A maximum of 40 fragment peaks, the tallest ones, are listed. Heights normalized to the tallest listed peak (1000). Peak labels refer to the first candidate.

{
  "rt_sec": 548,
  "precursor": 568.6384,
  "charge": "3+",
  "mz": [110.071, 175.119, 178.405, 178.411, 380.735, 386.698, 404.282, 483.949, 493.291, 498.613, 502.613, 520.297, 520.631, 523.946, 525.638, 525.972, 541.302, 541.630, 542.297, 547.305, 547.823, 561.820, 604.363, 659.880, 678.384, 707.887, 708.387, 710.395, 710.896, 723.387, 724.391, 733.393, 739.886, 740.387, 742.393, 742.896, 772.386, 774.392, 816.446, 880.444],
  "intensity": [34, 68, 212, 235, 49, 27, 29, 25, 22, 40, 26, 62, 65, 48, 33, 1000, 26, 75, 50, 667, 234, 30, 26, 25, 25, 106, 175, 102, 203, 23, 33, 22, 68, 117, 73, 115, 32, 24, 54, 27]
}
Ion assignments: 110.071 [H immonium] | 175.119 [y1] | 380.735 [b4²⁺] | 404.282 [b1] | 493.291 [b6²⁺] | 547.305 [precursor-CH4SO³⁺] | 561.820 [b7²⁺] | 604.363 [b3] | 880.444 [y7-CH4SO]
Hits:
* [TMTpro]-VAERPQHM[Oxidation]LM[Oxidation]R [strong, 90%]
Mods: a TMTpro tag on the N-terminus, oxidation on M8 and oxidation on M10
Elemental formula: C65[13C]7H123N21[15N]2O20S2
Precursor error: +0.1 ppm
Matched intensity: 22%
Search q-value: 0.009
Source protein: Ribonucleoside-diphosphate reductase large subunit (RRM1, P23921)
Taxon: Homo sapiens
Observed mass: 1702.893 Da
Stretches of unproven order: A2-E3, P5-Q6, M8-M10

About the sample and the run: Species: Homo sapiens. Recorded for this sample: strain: HCT116; material: cell lysate; extract: soluble fraction after 48-58 °C heat gradient; multiplexed treatments: water control, O-acetyl-ADP-ribose, ADP-ribose, nicotinamide, NAD, AMP (1 mM each). Digestion was done with trypsin. Note that the data were acquired on Orbitrap Fusion Lumos with HCD fragmentation.